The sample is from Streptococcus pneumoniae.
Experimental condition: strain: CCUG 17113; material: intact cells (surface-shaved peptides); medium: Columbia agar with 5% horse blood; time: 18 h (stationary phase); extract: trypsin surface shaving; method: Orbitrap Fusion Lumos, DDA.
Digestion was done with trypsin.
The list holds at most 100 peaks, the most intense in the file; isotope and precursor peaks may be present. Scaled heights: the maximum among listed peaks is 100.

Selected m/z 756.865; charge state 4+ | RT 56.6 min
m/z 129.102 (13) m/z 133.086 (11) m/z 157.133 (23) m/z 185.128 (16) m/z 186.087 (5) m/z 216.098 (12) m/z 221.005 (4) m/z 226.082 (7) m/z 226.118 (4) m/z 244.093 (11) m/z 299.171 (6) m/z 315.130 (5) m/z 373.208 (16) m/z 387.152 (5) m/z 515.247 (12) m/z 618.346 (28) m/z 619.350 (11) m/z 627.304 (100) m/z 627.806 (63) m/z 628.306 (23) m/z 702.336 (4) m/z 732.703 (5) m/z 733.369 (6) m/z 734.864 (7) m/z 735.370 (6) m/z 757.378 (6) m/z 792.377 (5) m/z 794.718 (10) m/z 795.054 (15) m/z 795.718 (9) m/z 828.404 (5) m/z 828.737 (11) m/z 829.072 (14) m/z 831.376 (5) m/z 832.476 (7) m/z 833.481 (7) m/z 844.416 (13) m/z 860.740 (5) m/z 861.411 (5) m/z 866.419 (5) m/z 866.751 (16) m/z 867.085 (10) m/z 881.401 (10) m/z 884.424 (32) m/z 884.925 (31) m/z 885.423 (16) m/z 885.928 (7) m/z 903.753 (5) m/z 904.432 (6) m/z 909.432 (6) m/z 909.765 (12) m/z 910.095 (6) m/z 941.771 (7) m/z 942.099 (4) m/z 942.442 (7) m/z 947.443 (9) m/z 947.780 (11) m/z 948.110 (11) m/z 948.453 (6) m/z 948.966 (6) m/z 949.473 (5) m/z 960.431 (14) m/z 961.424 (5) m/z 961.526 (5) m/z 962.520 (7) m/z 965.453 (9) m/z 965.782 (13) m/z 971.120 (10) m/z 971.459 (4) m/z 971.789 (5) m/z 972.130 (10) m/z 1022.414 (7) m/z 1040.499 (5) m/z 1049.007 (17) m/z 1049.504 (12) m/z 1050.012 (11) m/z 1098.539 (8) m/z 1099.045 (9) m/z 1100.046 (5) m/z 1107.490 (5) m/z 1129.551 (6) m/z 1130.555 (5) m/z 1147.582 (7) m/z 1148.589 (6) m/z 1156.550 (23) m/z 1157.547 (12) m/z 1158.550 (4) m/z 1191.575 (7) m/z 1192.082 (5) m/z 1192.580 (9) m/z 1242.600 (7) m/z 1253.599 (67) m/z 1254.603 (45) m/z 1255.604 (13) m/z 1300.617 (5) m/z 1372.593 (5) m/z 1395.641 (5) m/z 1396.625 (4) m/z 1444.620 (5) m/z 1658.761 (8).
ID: IANENTGEVSNKPSDSKPPVEESNQPEK
Estimated probability: 0.99
Runners-up: none found
Chemical formula: C125H202N36O51
Calculated monoisotopic mass: 3023.4320 Da
Bond coverage: 17 of 27
Observed mass: 3023.431 Da
Residues whose order the peaks leave open: G7-E8, S10-K12, P13-S14, S16-K17, P19-V20, S23-Q25, P26-K28
Fragment ions:
mz,ion
627.304,y11^2
1253.599,y11
627.806,y11^2 isotope
1254.603,y11 isotope
884.424,y16^2
884.925,y16^2 isotope
628.306,y11^2 2nd isotope
1156.550,y10
157.133,a2
1049.007,y19^2
373.208,y3
185.128,b2
885.423,y16^2 2nd isotope
795.054,y22^3 isotope
960.431,y8
829.072,y23^3 2nd isotope
129.102,y1-H2O
1255.604,y11 2nd isotope
515.247,internal PSDSK
1049.504,y19^2 isotope
909.765,y25^3 isotope
216.098,internal NT
1157.547,y10 isotope
948.110,y26^3 2nd isotope
244.093,internal NE
828.737,y23^3 isotope
1050.012,y19^2 2nd isotope
947.780,y26^3 isotope
794.718,y22^3
971.120,y27^3
972.130,y27^3 3rd isotope
947.443,y26^3
1192.580,y22^2 2nd isotope
1099.045,y20^2 isotope
1098.539,y20^2
885.928,y16^2 3rd isotope
1191.575,y22^2
734.864,y13^2
226.082,internal NE-H2O
735.370,y13^2 isotope
909.432,y25^3
948.453,y26^3 3rd isotope
910.095,y25^3 2nd isotope
299.171,b3
1040.499,y19-NH3^2
971.789,y27^3 2nd isotope
186.087,internal AN
828.404,y23^3
831.376,y7
1192.082,y22^2 isotope
792.377,y14^2
387.152,internal PSDS
866.419,y24^3
315.130,internal ANE
732.703,y20^3
1158.550,y10 2nd isotope
226.118,internal QP
702.336,y6
971.459,y27^3 isotope